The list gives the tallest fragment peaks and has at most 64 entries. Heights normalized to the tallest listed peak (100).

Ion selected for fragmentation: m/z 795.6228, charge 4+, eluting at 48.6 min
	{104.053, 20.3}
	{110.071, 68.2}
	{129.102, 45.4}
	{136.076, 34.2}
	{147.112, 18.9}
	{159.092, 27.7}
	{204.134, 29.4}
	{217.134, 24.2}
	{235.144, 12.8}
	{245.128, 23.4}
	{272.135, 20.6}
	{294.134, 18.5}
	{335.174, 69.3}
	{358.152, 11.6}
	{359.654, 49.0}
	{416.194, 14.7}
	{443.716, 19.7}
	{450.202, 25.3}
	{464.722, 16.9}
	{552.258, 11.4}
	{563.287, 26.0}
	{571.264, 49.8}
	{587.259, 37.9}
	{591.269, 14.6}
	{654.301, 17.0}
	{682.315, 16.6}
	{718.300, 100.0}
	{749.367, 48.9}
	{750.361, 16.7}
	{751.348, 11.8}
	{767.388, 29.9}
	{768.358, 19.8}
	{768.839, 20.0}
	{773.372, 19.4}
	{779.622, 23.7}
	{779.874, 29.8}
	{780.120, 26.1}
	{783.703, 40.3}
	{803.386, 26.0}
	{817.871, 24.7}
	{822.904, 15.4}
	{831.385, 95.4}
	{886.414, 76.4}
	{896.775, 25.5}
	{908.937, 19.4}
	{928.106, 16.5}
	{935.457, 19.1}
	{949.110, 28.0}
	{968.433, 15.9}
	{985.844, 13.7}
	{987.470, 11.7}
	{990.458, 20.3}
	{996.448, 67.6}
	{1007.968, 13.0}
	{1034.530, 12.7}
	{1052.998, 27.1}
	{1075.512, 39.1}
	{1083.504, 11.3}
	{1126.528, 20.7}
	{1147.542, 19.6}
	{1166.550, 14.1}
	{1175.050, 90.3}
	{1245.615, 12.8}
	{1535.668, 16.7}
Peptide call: RDPM[Oxidation]AMLPFIGYHVGDYWQHWLDMGK, probability 80%; RDPMAM[Oxidation]LPFIGYHVGDYWQHWLDMGK, probability 20%
Taxon: Akkermansia muciniphila
Precursor neutral mass: 3178.462 Da
Peak assignments, assuming the first:
147.11: y1
204.13: y2
335.17: y3
450.20: y4
563.29: y5
749.37: y6
886.41: y7
443.72: y7²⁺
682.32: y10²⁺
1535.67: y12
817.87: y13²⁺
591.27: y14³⁺
996.45: y16²⁺
1053.00: y17²⁺
1126.53: y18²⁺
751.35: y18³⁺
1175.05: y19²⁺
783.70: y19³⁺
272.14: b2
587.26: b5
294.13: b5²⁺
718.30: b6
359.65: b6²⁺
831.39: b7
416.19: b7²⁺
464.72: b8²⁺
1075.51: b9
1245.62: b11
773.37: b13²⁺
822.90: b14²⁺
908.94: b16²⁺
990.46: b17²⁺
1083.50: b18²⁺
1147.54: b19²⁺
949.11: b23³⁺
129.10: y1-H2O
1166.55: y19-NH3²⁺
654.30: b6-CH4SO
767.39: b7-CH4SO
803.39: a7
779.62: precursor-CH4SO⁴⁺
217.13: int. PF-CO
245.13: int. PF
358.15: int. GYH
552.26: int. HWLD
104.05: Imm-M
110.07: Imm-H
136.08: Imm-Y
159.09: Imm-W
779.87: precursor-CH4SO⁴⁺ 13C
780.12: precursor-CH4SO⁴⁺ 13C2

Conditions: The sample was taken from Akkermansia muciniphila ATCC BAA-835. Sample conditions: strain: MucT (ATCC BAA-835); material: cells; medium: basal medium; treatment: vehicle control; time: 21 h. The digesting enzyme was trypsin. Which instrument and fragmentation? Orbitrap Exploris 480 and HCD.